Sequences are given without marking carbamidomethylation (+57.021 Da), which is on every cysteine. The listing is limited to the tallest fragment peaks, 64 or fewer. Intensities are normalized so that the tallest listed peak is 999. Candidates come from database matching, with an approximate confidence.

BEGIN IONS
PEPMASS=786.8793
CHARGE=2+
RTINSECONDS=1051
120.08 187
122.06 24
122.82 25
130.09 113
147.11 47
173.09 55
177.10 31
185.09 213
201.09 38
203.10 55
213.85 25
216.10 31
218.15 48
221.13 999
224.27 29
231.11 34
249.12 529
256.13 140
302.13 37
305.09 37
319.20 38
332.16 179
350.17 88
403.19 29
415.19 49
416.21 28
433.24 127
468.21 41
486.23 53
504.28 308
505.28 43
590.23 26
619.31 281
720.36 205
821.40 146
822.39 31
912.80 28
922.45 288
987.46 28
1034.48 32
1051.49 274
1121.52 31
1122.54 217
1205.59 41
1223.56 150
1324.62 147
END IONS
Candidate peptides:
1) TFTTAETTTN[+0.9840]ANTAK | 0.98
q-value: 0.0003; Source protein: Glucose-6-phosphate isomerase (SMACR_00816, A0A8S9A3C7); Position in protein: 224-238
Annotation:
ion	m/z
a2	221.13
b2	249.12
y5	504.28
y9	922.45
y6	619.31
y10	1051.49
y11	1122.54
internal TT-18	185.09
y7	720.36
immonium F	120.08
b3-18	332.16
y12	1223.56
y13	1324.62
y8	821.40
y4	433.24
y1-17	130.09
b3	350.17
internal TT	203.10
internal TA	173.09
y2	218.15
y1	147.11
y12-18	1205.59
y3	319.20
internal AE	201.09
internal TAE	302.13
b2-18	231.11
y10-17	1034.48
internal NT	216.10
y4-17	416.21

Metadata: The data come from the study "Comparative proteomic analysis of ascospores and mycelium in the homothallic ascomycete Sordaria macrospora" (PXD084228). The sample is from Sordaria macrospora. The study compares the proteomes of wild-type Sordaria macrospora sexual spores (ascospores) and vegetative mycelium to understand spore stress resistance. Three biological replicates per stage were analysed by label-free quantitative LC-MS after gel fractionation of each sample. The sample: genotype: wild type; medium: SWG medium. The protease used was trypsin. MS2 spectra: HCD, acquired on Q Exactive HF.